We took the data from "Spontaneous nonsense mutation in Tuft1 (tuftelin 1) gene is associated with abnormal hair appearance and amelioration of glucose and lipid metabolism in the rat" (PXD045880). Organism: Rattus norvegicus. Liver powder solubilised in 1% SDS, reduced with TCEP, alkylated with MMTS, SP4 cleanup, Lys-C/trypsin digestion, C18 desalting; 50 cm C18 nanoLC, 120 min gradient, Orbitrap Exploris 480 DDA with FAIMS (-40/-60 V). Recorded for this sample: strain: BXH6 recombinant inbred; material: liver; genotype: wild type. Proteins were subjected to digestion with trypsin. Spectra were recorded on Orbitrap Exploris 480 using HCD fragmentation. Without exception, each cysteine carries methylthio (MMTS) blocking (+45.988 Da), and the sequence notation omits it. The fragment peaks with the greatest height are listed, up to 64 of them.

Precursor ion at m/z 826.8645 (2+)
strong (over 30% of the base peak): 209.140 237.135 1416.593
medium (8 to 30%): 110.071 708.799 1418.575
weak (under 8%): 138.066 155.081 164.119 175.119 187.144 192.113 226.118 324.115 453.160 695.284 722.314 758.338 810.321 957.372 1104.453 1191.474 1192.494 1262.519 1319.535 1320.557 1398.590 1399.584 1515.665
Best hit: HVPGASFFDIEECR
How sure: 0.99
PTMs: only the fixed ones
Elemental formula: C72H105N19O22S2
Calculated monoisotopic mass: 1651.7123 Da
Mass error: +1.3 ppm
Residues whose order the peaks leave open: I10-E11
Ion assignments:
1416.593,y12
209.140,a2
237.135,b2
708.799,y12++
110.071,H immonium
695.284,y5
1191.474,y9
1319.535,y11
957.372,y7
1399.584,y12-NH3
1104.453,y8
810.321,y6
324.115,y2
155.081,int. PG
226.118,int. PGA
758.338,y13++
1515.665,y13
1262.519,y10
1398.590,y12-H2O
453.160,y3
175.119,y1